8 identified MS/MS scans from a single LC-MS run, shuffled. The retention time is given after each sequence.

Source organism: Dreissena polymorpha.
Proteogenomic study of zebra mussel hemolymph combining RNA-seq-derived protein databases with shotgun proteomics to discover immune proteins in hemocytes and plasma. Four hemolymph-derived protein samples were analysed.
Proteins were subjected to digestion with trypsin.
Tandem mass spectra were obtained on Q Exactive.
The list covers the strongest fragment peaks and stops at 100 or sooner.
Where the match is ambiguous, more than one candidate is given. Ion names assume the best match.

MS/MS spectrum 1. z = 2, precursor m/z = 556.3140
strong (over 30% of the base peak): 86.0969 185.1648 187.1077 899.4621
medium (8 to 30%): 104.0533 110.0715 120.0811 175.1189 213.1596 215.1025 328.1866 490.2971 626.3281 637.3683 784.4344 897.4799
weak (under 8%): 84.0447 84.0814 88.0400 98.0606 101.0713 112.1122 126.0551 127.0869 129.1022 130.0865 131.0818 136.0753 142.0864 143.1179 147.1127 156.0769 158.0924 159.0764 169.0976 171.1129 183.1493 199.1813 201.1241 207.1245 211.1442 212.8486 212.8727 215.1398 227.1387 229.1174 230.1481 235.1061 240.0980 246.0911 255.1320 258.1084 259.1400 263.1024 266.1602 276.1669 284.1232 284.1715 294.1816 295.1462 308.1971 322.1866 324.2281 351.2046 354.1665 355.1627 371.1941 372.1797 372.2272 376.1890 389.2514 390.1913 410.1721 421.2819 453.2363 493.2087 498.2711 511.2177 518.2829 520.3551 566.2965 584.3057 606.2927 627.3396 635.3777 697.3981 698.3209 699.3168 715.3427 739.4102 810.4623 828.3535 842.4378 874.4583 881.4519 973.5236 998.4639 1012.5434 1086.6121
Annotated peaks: 175.12: y1 +R, 276.17: y2 +T, 389.25: y3 +I, 490.30: y4 +T, 637.37: y5 +F, 784.43: y6 +F, 899.46: y7 +D, 1012.54: y8 +I, 213.16: b2 +VI, 328.19: b3 +D, 158.09: y1-NH3, 259.14: y2-NH3, 372.23: y3-NH3, 881.45: y7-H2O, 185.16: a2, 201.12: int ID-CO, 215.14: int TI, 229.12: int ID, 235.11: int DF-CO, 263.10: int DF, 295.15: int FF, 376.19: int IDF, 410.17: int DFF, 511.22: int DFFT, 86.10: imm(L/I), 88.04: imm(D), 120.08: imm(F)
Ranking:
#1 VIDFFTITR (0.99)
Recorded at 77.2 min

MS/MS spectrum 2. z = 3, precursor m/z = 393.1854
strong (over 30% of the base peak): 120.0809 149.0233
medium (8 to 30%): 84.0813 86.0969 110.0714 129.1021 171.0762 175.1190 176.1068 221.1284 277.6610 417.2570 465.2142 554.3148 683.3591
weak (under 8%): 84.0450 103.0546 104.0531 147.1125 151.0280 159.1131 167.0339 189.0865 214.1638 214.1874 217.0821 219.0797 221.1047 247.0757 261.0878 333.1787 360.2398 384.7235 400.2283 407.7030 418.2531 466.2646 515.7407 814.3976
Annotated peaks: 175.12: y1 +R, 417.26: y4 +GGK, 554.31: y5 +H, 277.66: y5^2+, 683.36: y6 +E, 814.40: y7 +M, 407.70: y7^2+, 465.21: y8^2+ +D, 515.74: y9^2+ +T, 400.23: y4-NH3, 333.18: y6-H2O^2+, 221.13: a2, 189.09: int TD-CO, 217.08: int TD, 219.08: int DM-CO, 247.08: int DM, 261.09: int ME, 84.05: imm(E-H2O), 84.08: imm(K-NH3), 104.05: imm(M), 110.07: imm(H), 120.08: imm(F)
Ranking:
#1 FTDMEHGGKR (0.99)
Recorded at 12.4 min

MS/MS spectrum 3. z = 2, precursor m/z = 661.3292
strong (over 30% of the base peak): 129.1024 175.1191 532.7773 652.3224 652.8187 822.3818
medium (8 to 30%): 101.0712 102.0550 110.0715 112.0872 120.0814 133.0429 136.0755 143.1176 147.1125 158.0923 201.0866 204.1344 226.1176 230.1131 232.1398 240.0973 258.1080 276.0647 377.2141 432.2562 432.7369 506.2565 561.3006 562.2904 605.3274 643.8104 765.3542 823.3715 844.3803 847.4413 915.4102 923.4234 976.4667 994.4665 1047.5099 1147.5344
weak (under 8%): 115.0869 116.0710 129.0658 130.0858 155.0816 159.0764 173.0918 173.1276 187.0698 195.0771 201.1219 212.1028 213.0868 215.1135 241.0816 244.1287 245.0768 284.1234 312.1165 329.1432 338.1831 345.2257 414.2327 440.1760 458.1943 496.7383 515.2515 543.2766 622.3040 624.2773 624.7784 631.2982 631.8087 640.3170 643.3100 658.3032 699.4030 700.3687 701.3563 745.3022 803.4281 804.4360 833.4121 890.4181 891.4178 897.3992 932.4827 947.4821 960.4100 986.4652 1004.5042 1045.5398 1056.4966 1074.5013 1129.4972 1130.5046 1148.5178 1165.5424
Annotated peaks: 175.12: y1 +R, 232.14: y2 +G, 345.23: y3 +I, 432.26: y4 +S, 561.30: y5 +E, 432.74: y7^2+ +FR, 532.78: y9^2+ +AE, 258.11: b2 +QE, 329.14: b3 +A, 1147.53: b10, 158.09: y1-NH3, 215.11: y2-NH3, 700.37: y6-NH3, 847.44: y7-NH3, 1047.51: y9-NH3, 240.10: b2-H2O, 241.08: b2-NH3, 312.12: b3-NH3, 440.18: b4-H2O, 960.41: b8-NH3, 1130.50: b10-NH3, 101.07: a1, 230.11: a2, 652.32: parent-H2O^2+, 652.82: parent-NH3^2+, 173.09: int EA-CO, 173.13: int SI-CO, 201.09: int EA, 201.12: int SI, 102.06: imm(E), 112.09: imm(R-NH3), 120.08: imm(F)
Ranking:
#1 QEAEFRESIGR (0.99)
Recorded at 30.6 min

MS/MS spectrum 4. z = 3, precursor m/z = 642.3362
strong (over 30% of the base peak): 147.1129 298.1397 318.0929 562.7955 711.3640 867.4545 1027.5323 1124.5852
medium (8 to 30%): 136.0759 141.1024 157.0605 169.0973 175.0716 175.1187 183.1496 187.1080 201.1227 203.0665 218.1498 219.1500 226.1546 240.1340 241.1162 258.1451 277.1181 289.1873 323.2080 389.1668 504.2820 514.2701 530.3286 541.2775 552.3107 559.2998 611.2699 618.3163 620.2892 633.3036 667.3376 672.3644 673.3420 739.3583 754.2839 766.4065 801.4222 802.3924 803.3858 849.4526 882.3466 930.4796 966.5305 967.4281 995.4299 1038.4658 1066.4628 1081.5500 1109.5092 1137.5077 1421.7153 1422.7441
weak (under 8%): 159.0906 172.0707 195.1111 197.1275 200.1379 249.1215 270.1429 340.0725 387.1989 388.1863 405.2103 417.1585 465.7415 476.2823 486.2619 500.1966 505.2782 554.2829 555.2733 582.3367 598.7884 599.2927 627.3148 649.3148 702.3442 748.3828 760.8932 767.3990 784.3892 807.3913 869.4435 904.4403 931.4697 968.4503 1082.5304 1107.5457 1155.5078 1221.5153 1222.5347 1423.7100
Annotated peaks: 175.12: y1 +R, 559.30: y4 +PWT, 673.34: y5 +N, 802.39: y6 +E, 930.48: y7 +K, 465.74: y7^2+, 1027.53: y8 +P, 514.27: y8^2+, 1124.59: y9 +P, 562.80: y9^2+, 627.31: y10^2+ +E, 1421.72: y12 +PA, 711.36: y12^2+, 760.89: y13^2+ +V, 258.15: b2 +KE, 405.21: b3 +F, 504.28: b4 +V, 672.36: b6 +PA, 801.42: b7 +E, 554.28: y9-NH3^2+, 240.13: b2-H2O, 241.12: b2-NH3, 387.20: b3-H2O, 388.19: b3-NH3, 784.39: b7-NH3, 618.32: b11-NH3^2+, 298.14: int PAE, 323.21: int PPK, 159.09: imm(W)
Ranking:
#1 KEFVPAEPPKENPWTR (0.99)
Recorded at 43.0 min

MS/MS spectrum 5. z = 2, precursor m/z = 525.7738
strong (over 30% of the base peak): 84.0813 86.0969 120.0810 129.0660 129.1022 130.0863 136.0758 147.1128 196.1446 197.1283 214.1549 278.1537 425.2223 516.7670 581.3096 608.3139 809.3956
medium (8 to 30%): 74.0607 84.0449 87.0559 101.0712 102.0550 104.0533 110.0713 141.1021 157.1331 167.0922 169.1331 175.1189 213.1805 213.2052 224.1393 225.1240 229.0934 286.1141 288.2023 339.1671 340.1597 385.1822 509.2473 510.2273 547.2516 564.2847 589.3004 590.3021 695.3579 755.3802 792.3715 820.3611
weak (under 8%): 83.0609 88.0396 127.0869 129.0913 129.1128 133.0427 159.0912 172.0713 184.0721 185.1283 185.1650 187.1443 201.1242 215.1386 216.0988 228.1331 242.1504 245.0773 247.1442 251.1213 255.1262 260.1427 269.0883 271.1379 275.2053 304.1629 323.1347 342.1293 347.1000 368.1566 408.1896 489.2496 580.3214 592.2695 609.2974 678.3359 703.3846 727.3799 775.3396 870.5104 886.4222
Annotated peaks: 147.11: y1 +K, 278.15: y2 +M, 425.22: y3 +F, 581.31: y5 +GV, 695.36: y6 +N, 809.40: y7 +N, 242.15: b2 +QI, 129.10: y1-H2O, 130.09: y1-NH3, 260.14: y2-H2O, 564.28: y5-NH3, 678.34: y6-NH3, 792.37: y7-NH3, 224.14: b2-H2O, 225.12: b2-NH3, 339.17: b3-NH3, 509.25: b5-H2O, 510.23: b5-NH3, 608.31: b6-H2O, 609.30: b6-NH3, 755.38: b7-H2O, 886.42: b8-H2O, 101.07: a1, 214.15: a2, 516.77: parent-H2O^2+, 172.07: int NG, 228.13: int IN, 229.09: int NN, 247.14: int VF, 271.14: int NGV, 286.11: int NNG, 385.18: int NNGV, 84.04: imm(Q-NH3), 84.08: imm(K-NH3), 86.10: imm(L/I), 87.06: imm(N), 104.05: imm(M), 120.08: imm(F)
Ranking:
#1 QINNGVFMK (0.99)
Recorded at 41.0 min

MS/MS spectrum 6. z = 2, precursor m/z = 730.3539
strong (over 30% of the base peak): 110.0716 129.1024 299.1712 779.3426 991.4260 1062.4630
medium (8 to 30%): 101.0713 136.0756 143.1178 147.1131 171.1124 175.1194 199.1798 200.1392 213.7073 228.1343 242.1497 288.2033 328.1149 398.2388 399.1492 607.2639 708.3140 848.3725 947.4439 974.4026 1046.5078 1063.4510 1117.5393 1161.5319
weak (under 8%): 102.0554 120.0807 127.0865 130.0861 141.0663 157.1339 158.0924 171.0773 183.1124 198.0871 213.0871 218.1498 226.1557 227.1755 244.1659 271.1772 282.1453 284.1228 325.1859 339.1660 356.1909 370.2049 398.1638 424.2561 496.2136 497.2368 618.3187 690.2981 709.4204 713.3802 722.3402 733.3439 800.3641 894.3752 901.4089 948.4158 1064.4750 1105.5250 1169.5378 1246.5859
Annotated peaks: 175.12: y1 +R, 607.26: y5, 708.31: y6 +T, 779.34: y7 +A, 894.38: y8 +D, 991.43: y9 +P, 496.21: y9^2+, 1062.46: y10 +A, 1161.53: y11 +V, 171.11: b2 +GI, 299.17: b3 +Q, 398.24: b4 +V, 158.09: y1-NH3, 690.30: y6-H2O, 974.40: y9-NH3, 282.15: b3-NH3, 143.12: a2, 271.18: a3, 200.14: int QV-CO, 213.09: int PD, 228.13: int QV, 242.15: int IQ, 284.12: int APD, 101.07: imm(Q)
Ranking:
#1 GIQVAPDATGNTC[Carbamidomethyl]R (0.99)
Recorded at 34.4 min

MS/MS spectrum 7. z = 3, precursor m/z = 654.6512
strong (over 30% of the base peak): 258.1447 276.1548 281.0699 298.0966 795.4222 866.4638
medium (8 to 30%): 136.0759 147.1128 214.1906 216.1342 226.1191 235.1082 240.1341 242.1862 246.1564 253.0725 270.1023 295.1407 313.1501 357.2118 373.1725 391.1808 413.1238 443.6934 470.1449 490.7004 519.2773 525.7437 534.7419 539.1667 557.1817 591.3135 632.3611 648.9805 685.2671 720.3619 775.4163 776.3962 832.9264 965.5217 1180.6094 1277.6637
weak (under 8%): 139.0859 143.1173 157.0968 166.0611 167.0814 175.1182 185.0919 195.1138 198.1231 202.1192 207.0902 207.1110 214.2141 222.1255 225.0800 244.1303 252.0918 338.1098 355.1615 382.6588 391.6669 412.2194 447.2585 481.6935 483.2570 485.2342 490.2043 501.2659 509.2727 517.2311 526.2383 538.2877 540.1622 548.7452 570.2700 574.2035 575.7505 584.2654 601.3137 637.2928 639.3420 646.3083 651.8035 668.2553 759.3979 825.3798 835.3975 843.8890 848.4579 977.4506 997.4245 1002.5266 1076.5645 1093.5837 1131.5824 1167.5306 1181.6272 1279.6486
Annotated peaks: 147.11: y1 +K, 276.15: y2 +E, 391.18: y3 +D, 519.28: y4 +K, 632.36: y5 +L, 795.42: y6 +Y, 866.46: y7 +A, 965.52: y8 +V, 1093.58: y9 +Q, 1180.61: y10 +S, 1277.66: y11 +P, 639.34: y11^2+, 775.42: y14^2+ +GSK, 832.93: y15^2+ +D, 298.10: b2 +C[Carbamidomethyl]H, 413.12: b3 +D, 470.14: b4 +G, 557.18: b5 +S, 685.27: b6 +K, 391.67: b7^2+ +P, 997.42: b9 +SQ, 548.75: b10^2+ +V, 1167.53: b11 +A, 584.27: b11^2+, 843.89: b15^2+, 258.14: y2-H2O, 373.17: y3-H2O, 501.27: y4-H2O, 848.46: y7-H2O, 1076.56: y9-NH3, 538.29: y9-H2O^2+, 539.17: b5-H2O, 668.26: b6-NH3, 382.66: b7-H2O^2+, 490.20: b9-H2O^2+, 490.70: b9-NH3^2+, 575.75: b11-NH3^2+, 835.40: b15-NH3^2+, 270.10: a2, 648.98: parent-NH3^3+, 157.10: int PS-CO, 167.08: int PS-H2O, 185.09: int PS, 198.12: int SK-H2O, 207.11: int AY-CO, 214.19: int LK-CO, 216.13: int SK, 235.11: int AY, 242.19: int LK, 244.13: int KD, 295.14: int PSQ-H2O, 313.15: int PSQ, 357.21: int LKD, 412.22: int PSQV, 447.26: int VAYL, 483.26: int PSQVA, 136.08: imm(Y)
Ranking:
#1 C[Carbamidomethyl]HDGSKPSQVAYLKDEK (0.99)
Recorded at 20.0 min

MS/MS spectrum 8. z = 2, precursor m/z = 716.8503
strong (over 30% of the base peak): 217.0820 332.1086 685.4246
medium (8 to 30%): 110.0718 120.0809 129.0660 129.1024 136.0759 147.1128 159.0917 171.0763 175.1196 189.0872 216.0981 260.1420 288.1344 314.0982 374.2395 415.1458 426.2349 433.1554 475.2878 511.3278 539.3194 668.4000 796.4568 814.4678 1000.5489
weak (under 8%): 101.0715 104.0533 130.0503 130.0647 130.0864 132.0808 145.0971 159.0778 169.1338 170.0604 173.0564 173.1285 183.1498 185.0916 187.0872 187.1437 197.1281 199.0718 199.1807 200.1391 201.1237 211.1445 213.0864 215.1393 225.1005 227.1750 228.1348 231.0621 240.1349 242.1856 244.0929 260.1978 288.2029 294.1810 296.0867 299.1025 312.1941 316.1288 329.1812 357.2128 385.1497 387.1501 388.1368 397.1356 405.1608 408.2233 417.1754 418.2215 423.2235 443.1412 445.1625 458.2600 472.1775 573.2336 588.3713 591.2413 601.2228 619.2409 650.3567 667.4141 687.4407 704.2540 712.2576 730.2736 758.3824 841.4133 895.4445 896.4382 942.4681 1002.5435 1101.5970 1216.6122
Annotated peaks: 147.11: y1 +K, 260.20: y2 +L, 374.24: y3 +N, 475.29: y4 +T, 588.37: y5 +L, 685.42: y6 +P, 814.47: y7 +E, 1000.55: y8 +W, 1101.60: y9 +T, 1216.61: y10 +D, 217.08: b2 +TD, 332.11: b3 +D, 433.16: b4 +T, 619.24: b5 +W, 129.10: y1-H2O, 130.09: y1-NH3, 242.19: y2-H2O, 357.21: y3-NH3, 458.26: y4-NH3, 667.41: y6-H2O, 668.40: y6-NH3, 796.46: y7-H2O, 199.07: b2-H2O, 314.10: b3-H2O, 415.15: b4-H2O, 601.22: b5-H2O, 730.27: b6-H2O, 189.09: a2, 405.16: a4, 591.24: a5, 183.15: int PL-CO, 187.14: int LT-CO, 197.13: int LT-H2O, 200.14: int NL-CO, 211.14: int PL, 215.14: int LT, 216.10: int TN, 228.13: int NL, 231.06: int DD, 260.14: int TW-CO, 288.13: int TW, 294.18: int PLT-H2O, 312.19: int PLT, 316.13: int WE, 329.18: int LTN, 417.18: int TWE, 426.23: int PLTN, 539.32: int PLTNL, 159.09: imm(W)
Ranking:
#1 TDDTWEPLTNLK (0.99)
Recorded at 68.5 min